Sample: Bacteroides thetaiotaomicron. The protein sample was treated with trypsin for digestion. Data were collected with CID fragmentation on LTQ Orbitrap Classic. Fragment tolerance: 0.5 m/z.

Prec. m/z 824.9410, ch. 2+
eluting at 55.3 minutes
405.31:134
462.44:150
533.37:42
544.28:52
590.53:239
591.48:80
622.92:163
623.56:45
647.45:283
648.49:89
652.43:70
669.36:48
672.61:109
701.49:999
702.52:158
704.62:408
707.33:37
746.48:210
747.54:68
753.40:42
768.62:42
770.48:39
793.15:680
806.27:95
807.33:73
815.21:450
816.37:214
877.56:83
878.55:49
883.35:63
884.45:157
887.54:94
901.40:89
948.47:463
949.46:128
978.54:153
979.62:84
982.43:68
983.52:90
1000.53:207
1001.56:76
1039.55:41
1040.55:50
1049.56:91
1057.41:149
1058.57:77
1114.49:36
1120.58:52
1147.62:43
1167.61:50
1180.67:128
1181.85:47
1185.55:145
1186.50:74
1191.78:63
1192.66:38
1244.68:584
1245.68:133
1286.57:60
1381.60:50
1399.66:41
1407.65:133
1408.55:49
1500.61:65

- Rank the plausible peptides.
  IKYPM(+15.99)LADPTGALSR - 99%

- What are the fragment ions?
  701.49 → y7
887.54 → y9
1000.53 → y10
1147.62 → y11
1244.68 → y12
622.92 → y12 2+
1407.65 → y13
704.62 → y13 2+
768.62 → y14 2+
405.31 → b3
948.47 → b8
982.43 → y10-H2O
983.52 → y10-NH3
1185.55 → b11-H2O
702.52 → y7 13C
949.46 → b8 13C
1001.56 → y10 13C
1245.68 → y12 13C
1408.55 → y13 13C

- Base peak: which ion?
  m/z 701.49 = y7; the last 7 residues (PTGALSR), charge 1+.

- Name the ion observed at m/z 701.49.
  The peak at m/z 701.49 is the ion y7, which here means the last 7 residues (PTGALSR), charge 1+.

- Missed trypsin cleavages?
  1 in total, after K2.

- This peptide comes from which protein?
  Alkyl hydroperoxide reductase C (ahpC, A0A6I0SCN1), residues 93 to 107.